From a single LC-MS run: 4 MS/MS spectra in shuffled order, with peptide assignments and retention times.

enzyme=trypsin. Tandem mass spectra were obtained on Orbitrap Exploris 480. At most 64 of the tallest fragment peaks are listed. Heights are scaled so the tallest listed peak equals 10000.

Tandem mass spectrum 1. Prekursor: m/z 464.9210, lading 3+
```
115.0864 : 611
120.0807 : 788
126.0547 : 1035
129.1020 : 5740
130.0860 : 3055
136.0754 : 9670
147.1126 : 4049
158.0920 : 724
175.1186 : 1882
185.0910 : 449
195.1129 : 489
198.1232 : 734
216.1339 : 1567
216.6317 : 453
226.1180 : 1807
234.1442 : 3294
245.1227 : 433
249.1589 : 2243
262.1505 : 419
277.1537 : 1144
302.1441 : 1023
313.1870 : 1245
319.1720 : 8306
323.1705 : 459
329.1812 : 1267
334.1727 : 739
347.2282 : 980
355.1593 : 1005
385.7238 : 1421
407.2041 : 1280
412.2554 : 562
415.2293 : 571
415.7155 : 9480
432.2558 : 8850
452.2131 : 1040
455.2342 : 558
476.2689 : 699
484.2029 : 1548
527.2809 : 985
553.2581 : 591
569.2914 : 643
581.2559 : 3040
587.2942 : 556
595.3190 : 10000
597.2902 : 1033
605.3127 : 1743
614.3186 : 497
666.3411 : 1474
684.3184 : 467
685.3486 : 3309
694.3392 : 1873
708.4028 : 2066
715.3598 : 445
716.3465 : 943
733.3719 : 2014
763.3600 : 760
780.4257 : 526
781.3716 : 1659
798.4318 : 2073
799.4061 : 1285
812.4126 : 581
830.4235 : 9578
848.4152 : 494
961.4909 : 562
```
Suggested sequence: PSKVDSALYLGSR
Match confidence: very high, 99%
Identified fragments:
136.0754 → imm. Y
158.0920 → y1-NH3
175.1186 → y1
185.0910 → b2
198.1232 → internal SK-H2O
216.1339 → internal SK
216.6317 → y4 2+
245.1227 → y2-NH3
249.1589 → internal LY-CO
262.1505 → y2
277.1537 → internal LY
302.1441 → y3-NH3
313.1870 → b3
319.1720 → y3
334.1727 → b7-H2O 2+
412.2554 → b4
415.2293 → y4-NH3
432.2558 → y4
527.2809 → b5
595.3190 → y5
597.2902 → b6-NH3
614.3186 → b6
685.3486 → b7
708.4028 → y6
780.4257 → b8-H2O
798.4318 → b8
961.4909 → b9
RT: 19.0 min

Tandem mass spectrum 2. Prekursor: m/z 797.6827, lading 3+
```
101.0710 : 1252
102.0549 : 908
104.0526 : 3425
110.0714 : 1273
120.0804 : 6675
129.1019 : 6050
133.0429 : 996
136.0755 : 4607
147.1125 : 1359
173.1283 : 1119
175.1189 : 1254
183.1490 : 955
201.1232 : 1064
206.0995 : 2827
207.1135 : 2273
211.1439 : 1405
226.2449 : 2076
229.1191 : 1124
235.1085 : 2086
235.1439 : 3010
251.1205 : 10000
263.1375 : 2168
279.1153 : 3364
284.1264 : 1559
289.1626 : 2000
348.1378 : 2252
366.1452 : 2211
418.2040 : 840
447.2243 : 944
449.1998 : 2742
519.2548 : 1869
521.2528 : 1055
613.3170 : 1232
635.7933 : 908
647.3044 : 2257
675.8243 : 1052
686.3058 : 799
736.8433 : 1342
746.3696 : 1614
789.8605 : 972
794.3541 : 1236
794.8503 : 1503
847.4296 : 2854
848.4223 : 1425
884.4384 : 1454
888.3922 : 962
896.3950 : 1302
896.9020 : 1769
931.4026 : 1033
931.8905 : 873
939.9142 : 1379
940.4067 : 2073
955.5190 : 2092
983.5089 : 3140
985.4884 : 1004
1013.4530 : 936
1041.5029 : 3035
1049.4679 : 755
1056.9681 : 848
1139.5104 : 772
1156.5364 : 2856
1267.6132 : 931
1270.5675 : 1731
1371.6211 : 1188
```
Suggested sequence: MFSFSGFDTTNN[Deamidated]GHTVQTENR
Match confidence: very high, 99%
Identified fragments:
101.0710 → imm. Q
102.0549 → imm. E
104.0526 → imm. M
110.0714 → imm. H
120.0804 → imm. F
173.1283 → internal TV-CO
175.1189 → y1
201.1232 → internal TV
207.1135 → internal FS-CO
235.1085 → internal FS
251.1205 → a2
279.1153 → b2
289.1626 → y2
348.1378 → b3-H2O
366.1452 → b3
418.2040 → y3
519.2548 → y4
521.2528 → y9 2+
635.7933 → y11 2+
647.3044 → y5
686.3058 → y12 2+
736.8433 → y13 2+
746.3696 → y6
794.3541 → y14 2+
794.8503 → y14 2+ M+1
847.4296 → y7
896.3950 → y16 2+
896.9020 → y16 2+ M+1
931.4026 → y17-NH3 2+
939.9142 → y17 2+
1013.4530 → y18 2+
1041.5029 → y9
1056.9681 → y19 2+
1139.5104 → y10-NH3
1156.5364 → y10
1270.5675 → y11
1371.6211 → y12
RT: 25.9 min

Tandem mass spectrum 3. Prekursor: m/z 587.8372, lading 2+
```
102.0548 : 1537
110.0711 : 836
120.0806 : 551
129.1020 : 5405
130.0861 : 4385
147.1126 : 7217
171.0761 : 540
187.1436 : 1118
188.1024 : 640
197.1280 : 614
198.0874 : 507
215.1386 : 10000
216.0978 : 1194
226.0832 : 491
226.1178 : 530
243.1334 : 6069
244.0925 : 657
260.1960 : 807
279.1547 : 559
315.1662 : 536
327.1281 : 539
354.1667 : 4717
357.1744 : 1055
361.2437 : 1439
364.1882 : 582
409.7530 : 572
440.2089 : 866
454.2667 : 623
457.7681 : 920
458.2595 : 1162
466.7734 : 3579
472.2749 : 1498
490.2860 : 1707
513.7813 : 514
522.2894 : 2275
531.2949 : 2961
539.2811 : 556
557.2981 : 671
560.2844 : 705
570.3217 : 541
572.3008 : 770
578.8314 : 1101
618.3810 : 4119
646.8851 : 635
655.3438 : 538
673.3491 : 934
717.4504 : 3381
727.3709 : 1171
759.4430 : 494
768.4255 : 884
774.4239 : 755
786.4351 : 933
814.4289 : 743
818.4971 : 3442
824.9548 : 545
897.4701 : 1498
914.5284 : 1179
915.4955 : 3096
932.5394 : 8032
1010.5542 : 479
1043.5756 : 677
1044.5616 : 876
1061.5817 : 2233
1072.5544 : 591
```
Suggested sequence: LENTVKETIK
Match confidence: very high, 99%
Identified fragments:
102.0548 → imm. E
129.1020 → y1-H2O
130.0861 → y1-NH3
147.1126 → y1
188.1024 → internal NT-CO
198.0874 → internal NT-H2O
215.1386 → a2
216.0978 → internal NT
226.0832 → internal EN-H2O
243.1334 → b2
244.0925 → internal EN
260.1960 → y2
315.1662 → internal NTV
357.1744 → b3
361.2437 → y3
409.7530 → y7 2+
440.2089 → b4-H2O
457.7681 → y8-H2O 2+
458.2595 → y8-NH3 2+
466.7734 → y8 2+
472.2749 → y4-H2O
490.2860 → y4
522.2894 → y9-H2O 2+
531.2949 → y9 2+
539.2811 → b5-H2O
578.8314 → precursor-H2O 2+
618.3810 → y5
717.4504 → y6
786.4351 → a7
814.4289 → b7
818.4971 → y7
897.4701 → b8-H2O
914.5284 → y8-H2O
932.5394 → y8
1010.5542 → b9-H2O
1043.5756 → y9-H2O
1044.5616 → y9-NH3
1061.5817 → y9
RT: 15.9 min

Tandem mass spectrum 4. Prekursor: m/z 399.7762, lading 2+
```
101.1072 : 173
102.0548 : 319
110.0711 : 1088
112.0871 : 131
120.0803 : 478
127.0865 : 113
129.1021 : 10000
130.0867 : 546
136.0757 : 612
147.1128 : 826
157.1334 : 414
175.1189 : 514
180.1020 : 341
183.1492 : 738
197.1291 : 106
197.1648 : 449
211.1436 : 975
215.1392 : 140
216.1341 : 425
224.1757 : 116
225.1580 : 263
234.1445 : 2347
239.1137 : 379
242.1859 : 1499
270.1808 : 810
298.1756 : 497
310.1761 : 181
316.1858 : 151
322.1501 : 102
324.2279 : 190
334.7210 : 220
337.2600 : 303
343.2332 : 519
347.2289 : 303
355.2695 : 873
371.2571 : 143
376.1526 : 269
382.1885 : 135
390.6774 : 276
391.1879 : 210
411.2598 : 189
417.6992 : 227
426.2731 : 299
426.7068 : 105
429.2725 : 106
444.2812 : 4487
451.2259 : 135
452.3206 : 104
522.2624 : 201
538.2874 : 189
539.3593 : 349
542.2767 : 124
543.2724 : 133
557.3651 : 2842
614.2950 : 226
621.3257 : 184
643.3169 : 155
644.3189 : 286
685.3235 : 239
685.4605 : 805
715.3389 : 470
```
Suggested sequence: LKIPISK
Match confidence: very high, 99%
Identified fragments:
101.1072 → imm. K
129.1021 → y1-H2O
130.0867 → y1-NH3
147.1128 → y1
183.1492 → internal IP-CO
211.1436 → internal IP
216.1341 → y2-H2O
224.1757 → b2-H2O
225.1580 → b2-NH3
234.1445 → y2
242.1859 → b2
270.1808 → y5-H2O 2+
298.1756 → internal PIS
324.2279 → internal IPI
334.7210 → y6-NH3 2+
337.2600 → b3-H2O
343.2332 → y6 2+
347.2289 → y3
355.2695 → b3
411.2598 → internal IPIS
426.2731 → y4-H2O
444.2812 → y4
452.3206 → b4
539.3593 → y5-H2O
557.3651 → y5
685.4605 → y6
RT: 14.7 min